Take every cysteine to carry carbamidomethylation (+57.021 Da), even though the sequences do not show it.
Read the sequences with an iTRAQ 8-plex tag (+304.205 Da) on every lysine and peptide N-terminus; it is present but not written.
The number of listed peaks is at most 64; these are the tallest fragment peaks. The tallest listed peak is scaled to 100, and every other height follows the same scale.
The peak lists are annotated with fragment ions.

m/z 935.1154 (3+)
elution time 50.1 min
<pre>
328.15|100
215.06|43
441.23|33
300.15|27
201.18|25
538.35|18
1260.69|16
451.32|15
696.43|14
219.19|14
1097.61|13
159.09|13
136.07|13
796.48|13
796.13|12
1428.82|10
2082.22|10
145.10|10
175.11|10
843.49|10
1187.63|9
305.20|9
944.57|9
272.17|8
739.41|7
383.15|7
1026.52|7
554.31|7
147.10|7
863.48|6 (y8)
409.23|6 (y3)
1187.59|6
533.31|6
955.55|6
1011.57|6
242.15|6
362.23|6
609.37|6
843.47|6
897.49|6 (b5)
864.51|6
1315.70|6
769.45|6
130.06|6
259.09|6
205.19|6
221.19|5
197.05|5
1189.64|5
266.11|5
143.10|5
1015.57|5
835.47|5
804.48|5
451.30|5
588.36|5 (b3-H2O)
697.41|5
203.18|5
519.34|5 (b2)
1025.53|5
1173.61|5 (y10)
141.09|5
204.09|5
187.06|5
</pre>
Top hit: TLSYQEAWEMSYFGANVLHPR 0.90
Elemental formula: C121[13C]7H187N32[15N]O36S
Precursor error: -17.8 ppm
Backbone bonds with an ion: 5 of 20
Precursor neutral mass: 2802.324 Da

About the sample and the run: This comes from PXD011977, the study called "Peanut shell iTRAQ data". Species of origin: Arachis hypogaea. Sample details: run type: fraction series; material: shell; extract: high-pH reversed-phase peptide fraction; itraq channels: mixed treatment conditions. The proteins had been digested by trypsin. Instrument | TripleTOF 5600.